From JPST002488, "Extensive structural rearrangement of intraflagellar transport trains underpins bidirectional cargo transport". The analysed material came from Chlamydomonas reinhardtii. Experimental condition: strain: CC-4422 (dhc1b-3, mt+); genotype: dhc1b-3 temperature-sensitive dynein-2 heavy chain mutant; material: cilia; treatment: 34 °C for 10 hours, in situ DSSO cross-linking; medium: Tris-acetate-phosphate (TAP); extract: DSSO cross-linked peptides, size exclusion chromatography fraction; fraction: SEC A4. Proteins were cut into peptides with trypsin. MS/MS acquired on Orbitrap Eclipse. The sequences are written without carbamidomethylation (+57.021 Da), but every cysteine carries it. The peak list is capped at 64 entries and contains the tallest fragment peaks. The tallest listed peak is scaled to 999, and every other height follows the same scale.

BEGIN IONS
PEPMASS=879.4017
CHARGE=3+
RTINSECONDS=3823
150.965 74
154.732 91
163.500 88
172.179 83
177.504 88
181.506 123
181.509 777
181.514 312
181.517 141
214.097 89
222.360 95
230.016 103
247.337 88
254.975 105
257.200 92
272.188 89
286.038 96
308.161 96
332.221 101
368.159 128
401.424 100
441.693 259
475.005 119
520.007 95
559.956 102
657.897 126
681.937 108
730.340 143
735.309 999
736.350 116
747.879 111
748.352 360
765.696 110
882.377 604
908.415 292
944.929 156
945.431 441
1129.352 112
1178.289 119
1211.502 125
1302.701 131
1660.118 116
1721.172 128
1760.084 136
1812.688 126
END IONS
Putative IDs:
  LGAEFTEPPPWSLDDVFPDTSCR - 60%
  something else - 40%
Precursor neutral mass: 2635.183 Da
Fragment annotation:
368.159 y_6(2+)
441.693 y_7(2+)
730.340 b_7-18
735.309 y_6
748.352 b_7
882.377 y_7
944.929 y_16(2+)
1211.502 y_10